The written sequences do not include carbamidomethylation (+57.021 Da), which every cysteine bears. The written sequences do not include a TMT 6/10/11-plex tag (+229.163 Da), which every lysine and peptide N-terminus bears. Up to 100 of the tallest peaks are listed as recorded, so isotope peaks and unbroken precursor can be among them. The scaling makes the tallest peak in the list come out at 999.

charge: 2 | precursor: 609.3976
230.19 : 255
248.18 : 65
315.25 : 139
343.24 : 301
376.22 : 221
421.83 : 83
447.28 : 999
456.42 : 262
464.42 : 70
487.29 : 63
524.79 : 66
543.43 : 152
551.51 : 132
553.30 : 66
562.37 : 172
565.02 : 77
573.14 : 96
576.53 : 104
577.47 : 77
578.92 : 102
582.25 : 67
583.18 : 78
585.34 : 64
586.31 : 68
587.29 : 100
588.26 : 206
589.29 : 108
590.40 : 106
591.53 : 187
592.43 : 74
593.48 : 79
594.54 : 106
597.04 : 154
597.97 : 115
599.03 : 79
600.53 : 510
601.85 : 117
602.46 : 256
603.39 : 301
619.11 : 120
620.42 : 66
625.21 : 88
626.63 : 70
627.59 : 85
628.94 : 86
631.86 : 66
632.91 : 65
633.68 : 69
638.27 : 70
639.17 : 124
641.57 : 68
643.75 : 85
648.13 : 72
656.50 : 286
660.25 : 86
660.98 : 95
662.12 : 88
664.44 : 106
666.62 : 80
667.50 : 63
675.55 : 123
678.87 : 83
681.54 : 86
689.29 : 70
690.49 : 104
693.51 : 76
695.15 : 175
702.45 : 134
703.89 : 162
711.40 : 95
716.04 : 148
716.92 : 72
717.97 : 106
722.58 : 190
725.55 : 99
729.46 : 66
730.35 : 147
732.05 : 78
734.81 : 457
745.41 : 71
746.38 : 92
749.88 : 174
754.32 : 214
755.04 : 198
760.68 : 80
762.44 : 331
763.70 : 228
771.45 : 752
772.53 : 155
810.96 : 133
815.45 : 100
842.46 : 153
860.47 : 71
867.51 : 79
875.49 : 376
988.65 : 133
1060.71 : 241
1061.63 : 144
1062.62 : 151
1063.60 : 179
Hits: {"IISLDAK": "very strong, 99%"}
Molecular formula: C50[13C]8H102N10[15N]2O15
Cleavages seen: 6 of 6
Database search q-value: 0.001
Protein match: Bifunctional glutamate/proline--tRNA ligase (EPRS1, P07814)
Neutral mass: 1216.781 Da
Matched peaks: {"376.22": "y1", "447.28": "y2", "562.37": "y3", "675.55": "y4", "762.44": "y5", "875.49": "y6", "343.24": "b1", "456.42": "b2", "543.43": "b3", "656.50": "b4", "771.45": "b5", "842.46": "b6", "745.41": "y5-NH3", "315.25": "a1", "600.53": "p-H2O++", "772.53": "b5 isotope"}

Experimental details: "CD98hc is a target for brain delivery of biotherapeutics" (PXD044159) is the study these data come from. The biological material was derived from Homo sapiens. Proteins were cut into peptides with trypsin. Tandem mass spectra were obtained on Orbitrap Fusion by means of CID fragmentation. MS2 resolution: low (0.5 m/z tolerance).